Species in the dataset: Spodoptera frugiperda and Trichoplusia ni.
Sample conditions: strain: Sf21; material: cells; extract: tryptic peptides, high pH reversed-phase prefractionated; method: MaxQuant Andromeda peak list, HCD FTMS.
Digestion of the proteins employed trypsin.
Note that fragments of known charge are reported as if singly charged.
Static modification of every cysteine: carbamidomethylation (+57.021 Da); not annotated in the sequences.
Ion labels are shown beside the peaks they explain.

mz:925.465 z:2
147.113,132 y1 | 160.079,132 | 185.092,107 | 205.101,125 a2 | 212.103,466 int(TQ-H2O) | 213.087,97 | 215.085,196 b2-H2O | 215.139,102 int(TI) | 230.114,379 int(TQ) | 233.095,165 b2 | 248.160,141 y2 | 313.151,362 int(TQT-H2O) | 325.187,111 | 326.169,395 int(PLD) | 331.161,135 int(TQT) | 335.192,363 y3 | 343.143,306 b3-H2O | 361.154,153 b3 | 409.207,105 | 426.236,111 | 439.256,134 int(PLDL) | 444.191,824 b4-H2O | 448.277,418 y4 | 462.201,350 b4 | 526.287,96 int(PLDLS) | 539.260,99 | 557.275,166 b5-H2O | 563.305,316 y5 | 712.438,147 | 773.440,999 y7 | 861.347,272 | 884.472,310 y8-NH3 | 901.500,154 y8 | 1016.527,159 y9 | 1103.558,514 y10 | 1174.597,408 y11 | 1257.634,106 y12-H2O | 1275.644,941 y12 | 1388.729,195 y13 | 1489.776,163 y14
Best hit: MTQTITASDQPLDLSTK - secure
Modifications: none
Formula: C77H132N20O30S
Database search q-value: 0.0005